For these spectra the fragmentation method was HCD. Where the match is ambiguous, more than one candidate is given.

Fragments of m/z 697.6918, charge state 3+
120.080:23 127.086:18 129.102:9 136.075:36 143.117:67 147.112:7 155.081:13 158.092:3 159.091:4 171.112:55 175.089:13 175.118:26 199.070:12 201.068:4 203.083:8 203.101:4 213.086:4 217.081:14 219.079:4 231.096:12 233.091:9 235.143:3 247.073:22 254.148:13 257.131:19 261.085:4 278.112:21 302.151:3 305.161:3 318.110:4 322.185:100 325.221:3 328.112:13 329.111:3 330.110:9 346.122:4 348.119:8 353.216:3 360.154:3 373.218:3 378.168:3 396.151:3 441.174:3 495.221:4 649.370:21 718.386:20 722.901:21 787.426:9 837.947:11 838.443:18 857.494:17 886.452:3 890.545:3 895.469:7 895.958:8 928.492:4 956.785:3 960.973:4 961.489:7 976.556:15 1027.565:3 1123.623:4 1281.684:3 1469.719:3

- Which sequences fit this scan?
  VAMDTEFPGVVARPIGEFR
Assignment confidence: 99%

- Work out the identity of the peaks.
  322.185 = y(2), 143.117 = a(2), 171.112 = b(2), 175.118 = y(1), 120.080 = imm(F), 247.073 = int(MD), 649.370 = y(12) 2+, 722.901 = y(13) 2+, 718.386 = y(6), 127.086 = int(PG-CO), 838.443 = y(15) 2+ M+1, 217.081 = int(DT), 175.089 = int(AM-CO), 254.148 = int(PGV), 155.081 = int(PG), 328.112 = int(DTE-H2O), 231.096 = int(TE), 199.070 = int(DT-H2O), 837.947 = y(15) 2+, 787.426 = y(14) 2+, 330.110 = int(MDT-H2O), 203.083 = int(AM), 348.119 = int(MDT), 895.469 = y(16) 2+, 318.110 = int(AMD), 219.079 = int(MD-CO), 346.122 = int(DTE), 928.492 = y(8)-NH3, 213.086 = int(TE-H2O), 203.101 = int(TE-CO), 960.973 = y(17) 2+, 1027.565 = y(9)-NH3, 158.092 = y(1)-NH3, 353.216 = int(PGVV), 886.452 = y(16)-H2O 2+, 302.151 = b(3), 305.161 = y(2)-NH3

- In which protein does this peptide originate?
  CCR4-NOT transcription complex subunit 7 (CNOT7, Q9UIV1), residues 37 to 55.

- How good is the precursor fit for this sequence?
  The computed m/z is 697.6946; the error is therefore -4.0 ppm.